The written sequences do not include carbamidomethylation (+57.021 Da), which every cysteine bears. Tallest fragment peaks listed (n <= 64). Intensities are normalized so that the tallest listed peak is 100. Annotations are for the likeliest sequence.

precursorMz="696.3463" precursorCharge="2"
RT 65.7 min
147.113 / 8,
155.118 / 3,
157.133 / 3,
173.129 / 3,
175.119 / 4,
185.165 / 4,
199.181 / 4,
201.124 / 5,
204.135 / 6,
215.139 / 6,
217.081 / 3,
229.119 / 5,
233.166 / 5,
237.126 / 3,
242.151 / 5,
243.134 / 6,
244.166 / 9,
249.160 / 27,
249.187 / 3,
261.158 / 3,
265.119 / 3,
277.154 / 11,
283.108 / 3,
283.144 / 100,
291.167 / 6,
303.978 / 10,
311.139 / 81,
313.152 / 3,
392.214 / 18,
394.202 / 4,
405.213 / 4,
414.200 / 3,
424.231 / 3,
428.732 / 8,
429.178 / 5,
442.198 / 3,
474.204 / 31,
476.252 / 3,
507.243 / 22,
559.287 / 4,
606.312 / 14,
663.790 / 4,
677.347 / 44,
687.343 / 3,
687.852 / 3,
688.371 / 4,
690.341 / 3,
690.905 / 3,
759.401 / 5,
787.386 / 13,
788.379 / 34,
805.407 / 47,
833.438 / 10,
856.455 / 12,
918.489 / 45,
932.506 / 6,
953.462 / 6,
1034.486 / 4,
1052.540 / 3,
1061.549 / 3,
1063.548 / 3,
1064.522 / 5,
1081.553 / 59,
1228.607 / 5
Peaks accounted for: y1 = 147.113 | y2 = 204.135 | internal-DT = 217.081 | internal-IQ = 242.151 | internal-YI-CO = 249.160 | internal-YI = 277.154 | a2 = 283.144 | y3 = 291.167 | b2 = 311.139 | y4 = 392.214 | y8-H2O 2+ = 394.202 | internal-YIQ = 405.213 | internal-QAVD = 414.200 | b3 = 474.204 | internal-YIQA = 476.252 | y5 = 507.243 | y6 = 606.312 | y7 = 677.347 | prec-H2O 2+ = 687.343 | y8-NH3 = 788.379 | y8 = 805.407 | y9 = 918.489 | y10-H2O = 1063.548 | y10-NH3 = 1064.522 | y10 = 1081.553
Candidates, best first:
1. YFYIQAVDTSGK, probability 99%
Backbone bonds with an ion: 10 of 11
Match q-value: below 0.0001
Source protein: Protein O-glucosyltransferase 2 (POGLUT2, A0AAA9SME9)
Taxon: Bos taurus
Precursor neutral mass: 1390.678 Da

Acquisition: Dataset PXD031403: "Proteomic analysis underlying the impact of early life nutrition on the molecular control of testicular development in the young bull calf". Sample: Bos taurus. Sample details: material: testes parenchyma. Digested with trypsin. The fragmentation method was HCD, and the measurements were made on Q Exactive.